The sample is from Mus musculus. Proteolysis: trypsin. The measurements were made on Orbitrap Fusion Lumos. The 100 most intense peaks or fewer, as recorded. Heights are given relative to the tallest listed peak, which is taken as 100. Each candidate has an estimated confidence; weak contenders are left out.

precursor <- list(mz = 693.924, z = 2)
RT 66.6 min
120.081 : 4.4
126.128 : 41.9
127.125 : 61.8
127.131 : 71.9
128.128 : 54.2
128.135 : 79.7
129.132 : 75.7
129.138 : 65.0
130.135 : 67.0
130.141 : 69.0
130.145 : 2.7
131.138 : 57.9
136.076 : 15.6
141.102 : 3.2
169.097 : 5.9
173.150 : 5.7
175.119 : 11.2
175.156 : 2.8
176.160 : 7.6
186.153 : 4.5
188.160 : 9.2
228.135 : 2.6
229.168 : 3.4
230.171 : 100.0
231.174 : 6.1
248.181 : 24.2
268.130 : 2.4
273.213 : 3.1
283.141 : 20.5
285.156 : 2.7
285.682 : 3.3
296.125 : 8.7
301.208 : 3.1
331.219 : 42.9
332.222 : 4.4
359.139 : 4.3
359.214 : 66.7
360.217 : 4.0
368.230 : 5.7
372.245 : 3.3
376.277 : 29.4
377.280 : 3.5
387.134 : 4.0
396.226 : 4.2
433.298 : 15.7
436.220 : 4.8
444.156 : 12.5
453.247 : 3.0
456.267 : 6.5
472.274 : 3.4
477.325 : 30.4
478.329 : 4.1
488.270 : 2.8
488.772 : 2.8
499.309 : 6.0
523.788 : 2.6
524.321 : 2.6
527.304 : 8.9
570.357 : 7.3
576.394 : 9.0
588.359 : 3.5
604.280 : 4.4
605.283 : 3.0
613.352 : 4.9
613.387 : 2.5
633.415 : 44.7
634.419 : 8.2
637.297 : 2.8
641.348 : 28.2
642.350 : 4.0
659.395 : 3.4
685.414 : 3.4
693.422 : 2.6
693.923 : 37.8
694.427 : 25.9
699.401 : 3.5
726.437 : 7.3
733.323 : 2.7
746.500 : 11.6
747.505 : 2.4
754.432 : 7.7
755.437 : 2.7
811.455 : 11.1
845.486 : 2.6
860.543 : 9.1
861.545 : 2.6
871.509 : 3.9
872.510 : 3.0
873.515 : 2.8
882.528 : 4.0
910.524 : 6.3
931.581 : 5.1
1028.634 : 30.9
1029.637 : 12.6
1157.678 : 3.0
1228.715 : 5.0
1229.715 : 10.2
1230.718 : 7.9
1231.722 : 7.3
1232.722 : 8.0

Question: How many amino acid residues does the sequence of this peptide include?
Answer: It has 9 residues.

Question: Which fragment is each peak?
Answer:
* 230.171 = whole tag
* 128.135 = reporter
* 129.132 = reporter
* 127.131 = reporter
* 130.141 = reporter
* 130.135 = reporter
* 359.214 = b1+
* 129.138 = reporter
* 127.125 = reporter
* 131.138 = reporter
* 128.128 = reporter
* 633.415 = y4+
* 331.219 = a1+
* 126.128 = reporter
* 693.923 = parent++
* 1028.634 = y8+
* 477.325 = y2+
* 376.277 = y1+
* 641.348 = b4+
* 694.427 = parent++ M+1
* 283.141 = internal PAN
* 1029.637 = y8+ M+1
* 746.500 = y5+
* 811.455 = b6+
* 860.543 = y6+
* 576.394 = y3+
* 527.304 = b3+
* 634.419 = y4+ M+1
* 754.432 = b5+
* 726.437 = a5+
* 456.267 = b2+
* 910.524 = b7+
* 231.174 = whole tag M+1
* 499.309 = a3+
* 169.097 = internal PA
* 931.581 = y7+
* 613.352 = a4+
* 332.222 = a1+ M+1
* 396.226 = internal PANI
* 478.329 = y2+ M+1
* 642.350 = b4+ M+1
* 882.528 = a7+
* 360.217 = b1+ M+1
* 377.280 = y1+ M+1
* 685.414 = parent-NH3++
* 141.102 = internal PA-CO
* 453.247 = internal PANIG
* 130.145 = reporter
* 285.156 = internal NIG
* 755.437 = b5+ M+1
* 861.545 = y6+ M+1
* 228.135 = internal NI
* 747.505 = y5+ M+1

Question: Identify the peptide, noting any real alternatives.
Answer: [+229.1629]-EPANIGVTK[+229.1629], firm, 99%